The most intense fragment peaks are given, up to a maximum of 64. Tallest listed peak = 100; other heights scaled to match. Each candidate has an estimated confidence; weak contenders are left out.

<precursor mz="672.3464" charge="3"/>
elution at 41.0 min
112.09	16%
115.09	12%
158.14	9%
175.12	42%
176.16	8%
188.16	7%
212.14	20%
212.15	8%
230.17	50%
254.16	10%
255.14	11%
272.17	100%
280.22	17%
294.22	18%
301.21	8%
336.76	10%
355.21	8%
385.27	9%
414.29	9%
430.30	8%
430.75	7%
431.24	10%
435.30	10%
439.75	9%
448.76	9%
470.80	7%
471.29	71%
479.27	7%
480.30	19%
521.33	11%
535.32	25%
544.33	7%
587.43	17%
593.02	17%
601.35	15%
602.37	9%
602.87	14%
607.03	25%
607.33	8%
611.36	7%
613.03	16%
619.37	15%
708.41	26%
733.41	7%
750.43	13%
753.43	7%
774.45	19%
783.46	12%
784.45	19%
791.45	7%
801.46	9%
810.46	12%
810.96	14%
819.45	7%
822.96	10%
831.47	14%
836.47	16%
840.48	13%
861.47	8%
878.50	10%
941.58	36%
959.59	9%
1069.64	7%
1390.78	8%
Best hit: [TMT6plex]-K[TMT6plex]LS[Phospho]GDQPAART[Phospho]PR (99%)
Modified residues: a TMT 6/10/11-plex tag on the N-terminus, a TMT 6/10/11-plex tag on K1, phosphorylation on S3 and phosphorylation on T11; Chemical formula: C74[13C]8H143N23[15N]2O29P2; Calculated monoisotopic mass: 2014.0168 Da; Bond coverage: 3 of 12; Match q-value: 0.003; Source protein: Treacle protein (TCOF1, Q13428); Position in protein: 1348-1360
Interpreted peaks: 112.09 R-NH3 immonium, 175.12 y1, 230.17 whole tag, 254.16 y2-H2O, 255.14 y2-NH3, 272.17 y2, 294.22 b1++, 355.21 y3-H3PO4, 385.27 b3-H3PO4++, 439.75 y8-H3PO4++, 471.29 b5-H3PO4++, 535.32 b6-H3PO4++, 587.43 b1, 619.37 b8-H3PO4++, 750.43 y7-H3PO4, 878.50 y8-H3PO4, 941.58 b5-H3PO4, 1069.64 b6-H3PO4

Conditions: Biological source: Homo sapiens. Recorded for this sample: strain: KKU-100; material: biliary tract cancer cells; extract: IMAC phosphopeptide enrichment. Proteins were digested with trypsin. Spectra from Q Exactive.